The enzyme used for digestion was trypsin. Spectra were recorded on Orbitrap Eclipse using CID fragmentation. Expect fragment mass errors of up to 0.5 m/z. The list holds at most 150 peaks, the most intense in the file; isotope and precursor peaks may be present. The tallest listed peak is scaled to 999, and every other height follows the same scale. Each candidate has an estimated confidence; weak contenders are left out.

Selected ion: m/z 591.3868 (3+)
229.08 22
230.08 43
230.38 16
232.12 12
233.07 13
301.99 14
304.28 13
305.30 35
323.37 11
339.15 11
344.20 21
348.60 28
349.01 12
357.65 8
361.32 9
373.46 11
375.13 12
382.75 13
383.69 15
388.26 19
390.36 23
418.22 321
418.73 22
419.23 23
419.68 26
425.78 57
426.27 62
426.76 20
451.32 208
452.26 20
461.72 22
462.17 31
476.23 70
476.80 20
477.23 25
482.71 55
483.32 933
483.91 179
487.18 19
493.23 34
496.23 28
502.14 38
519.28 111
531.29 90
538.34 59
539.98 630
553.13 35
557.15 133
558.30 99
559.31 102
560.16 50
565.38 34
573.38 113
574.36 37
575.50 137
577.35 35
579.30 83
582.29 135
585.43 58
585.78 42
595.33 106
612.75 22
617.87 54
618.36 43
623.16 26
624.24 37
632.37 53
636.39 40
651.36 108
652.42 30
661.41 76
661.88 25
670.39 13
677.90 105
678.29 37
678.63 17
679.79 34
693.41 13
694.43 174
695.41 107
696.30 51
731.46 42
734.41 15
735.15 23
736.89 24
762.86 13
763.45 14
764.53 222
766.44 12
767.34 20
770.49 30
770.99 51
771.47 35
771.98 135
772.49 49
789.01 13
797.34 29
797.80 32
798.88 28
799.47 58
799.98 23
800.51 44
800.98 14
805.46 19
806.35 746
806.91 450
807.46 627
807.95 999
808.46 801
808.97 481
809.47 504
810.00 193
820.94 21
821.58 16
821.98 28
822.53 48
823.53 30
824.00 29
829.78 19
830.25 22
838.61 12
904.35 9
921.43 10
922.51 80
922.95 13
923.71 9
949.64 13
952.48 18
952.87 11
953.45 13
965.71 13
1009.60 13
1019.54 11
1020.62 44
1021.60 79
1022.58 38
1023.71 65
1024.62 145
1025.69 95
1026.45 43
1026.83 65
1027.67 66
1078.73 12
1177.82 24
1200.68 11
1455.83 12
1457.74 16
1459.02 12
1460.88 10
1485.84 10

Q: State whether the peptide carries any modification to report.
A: Yes - a TMTpro tag on the N-terminus, a TMTpro tag on K2 and a TMTpro tag on K8.

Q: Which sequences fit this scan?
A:
1. [TMTpro]-IK[TMTpro]DLVGSK[TMTpro] (prob. 0.99)

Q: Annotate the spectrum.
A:
mz,ion
483.32,b3++
539.98,b4++
418.22,b1
451.32,y1
694.43,y4
595.33,y3
677.90,y7++
531.29,b4-NH3++ or b4-H2O++
922.51,y6
661.41,b7++
538.34,y2
425.78,b2++
617.87,b6++
822.53,a2
577.35,y3-H2O
1177.82,b5
390.36,a1
461.72,y6++
452.26,y1 isotope

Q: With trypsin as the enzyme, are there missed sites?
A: 1, on the C-terminal side of K2.

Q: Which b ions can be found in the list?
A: b1, b2, b3, b4, b5, b6 and b7.